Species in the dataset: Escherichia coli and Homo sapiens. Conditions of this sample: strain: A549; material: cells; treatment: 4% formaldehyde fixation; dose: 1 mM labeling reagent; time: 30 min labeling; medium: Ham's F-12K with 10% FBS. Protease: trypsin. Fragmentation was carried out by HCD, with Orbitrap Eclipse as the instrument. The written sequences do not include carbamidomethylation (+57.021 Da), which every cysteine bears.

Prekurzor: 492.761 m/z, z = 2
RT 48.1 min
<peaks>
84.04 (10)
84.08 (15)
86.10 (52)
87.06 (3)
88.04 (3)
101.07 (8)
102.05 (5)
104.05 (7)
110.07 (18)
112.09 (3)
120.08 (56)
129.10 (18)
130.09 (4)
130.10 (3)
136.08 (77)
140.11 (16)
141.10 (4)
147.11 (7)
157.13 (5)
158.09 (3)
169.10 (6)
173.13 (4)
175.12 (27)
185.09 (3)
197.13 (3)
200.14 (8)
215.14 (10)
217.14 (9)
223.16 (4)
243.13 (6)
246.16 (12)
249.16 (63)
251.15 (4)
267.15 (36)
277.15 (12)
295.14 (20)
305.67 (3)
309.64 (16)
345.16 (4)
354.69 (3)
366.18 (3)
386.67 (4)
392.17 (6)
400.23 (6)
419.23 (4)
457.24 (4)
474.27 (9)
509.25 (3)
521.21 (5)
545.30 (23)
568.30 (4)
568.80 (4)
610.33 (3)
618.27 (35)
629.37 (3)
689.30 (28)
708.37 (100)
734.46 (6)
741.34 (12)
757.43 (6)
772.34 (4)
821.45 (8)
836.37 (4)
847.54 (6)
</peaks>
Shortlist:
* YIYAK[Propionyl]DR 90%
Mods: propionylation on K5; Chemical formula: C46H69N11O13; Bonds covered: 5 of 6; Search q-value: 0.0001; Observed mass: 983.507 Da
Fragment annotation:
mz,ion
86.10,immonium L/I
88.04,immonium D
112.09,immonium R-NH3
136.08,immonium Y
158.09,y1-NH3
175.12,y1
249.16,a2
277.15,b2
354.69,y5^2
419.23,internal YAK[Propionyl]
457.24,y3-NH3
474.27,y3
545.30,y4
708.37,y5
821.45,y6